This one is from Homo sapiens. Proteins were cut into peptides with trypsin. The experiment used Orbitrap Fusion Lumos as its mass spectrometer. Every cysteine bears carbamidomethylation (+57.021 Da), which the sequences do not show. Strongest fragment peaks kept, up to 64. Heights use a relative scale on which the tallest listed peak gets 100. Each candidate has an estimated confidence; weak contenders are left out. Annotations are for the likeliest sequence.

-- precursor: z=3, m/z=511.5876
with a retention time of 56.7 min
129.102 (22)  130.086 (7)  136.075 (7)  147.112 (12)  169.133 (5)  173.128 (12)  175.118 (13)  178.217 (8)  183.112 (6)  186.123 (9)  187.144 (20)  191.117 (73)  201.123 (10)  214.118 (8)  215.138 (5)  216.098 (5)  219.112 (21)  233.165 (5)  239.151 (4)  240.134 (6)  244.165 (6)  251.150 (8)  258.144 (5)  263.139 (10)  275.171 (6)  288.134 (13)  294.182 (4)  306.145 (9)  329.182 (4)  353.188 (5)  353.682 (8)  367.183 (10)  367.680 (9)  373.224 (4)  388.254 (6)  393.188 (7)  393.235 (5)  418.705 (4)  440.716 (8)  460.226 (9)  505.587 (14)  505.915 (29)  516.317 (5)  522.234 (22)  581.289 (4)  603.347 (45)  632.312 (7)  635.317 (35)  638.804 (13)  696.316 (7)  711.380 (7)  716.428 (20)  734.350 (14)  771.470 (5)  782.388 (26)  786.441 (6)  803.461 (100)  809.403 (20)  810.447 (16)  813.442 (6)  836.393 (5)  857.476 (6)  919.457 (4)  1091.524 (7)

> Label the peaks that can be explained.
y1	175.118
y3	393.188
y4	522.234
y5	635.317
y6	782.388
y7	919.457
y7²⁺	460.226
y9²⁺	581.289
y10²⁺	638.804
b2-H2O	239.151
b2-NH3	240.134
b6-NH3	734.350
b6-H2O²⁺	367.183
b6-NH3²⁺	367.680
b7-H2O²⁺	440.716
parent-H2O³⁺	505.587
parent-NH3³⁺	505.915

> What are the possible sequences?
QKDIEHFLEMSR [near certain]
Further peaks fit a co-eluting peptide: AFSISQLQK, charge 2, m/z 511.29; its peaks: y1 147.112, b2 219.112, y2 275.171, b3 306.145, y3 388.254, y4 516.317, y5 603.347, y6 716.428, y7 803.461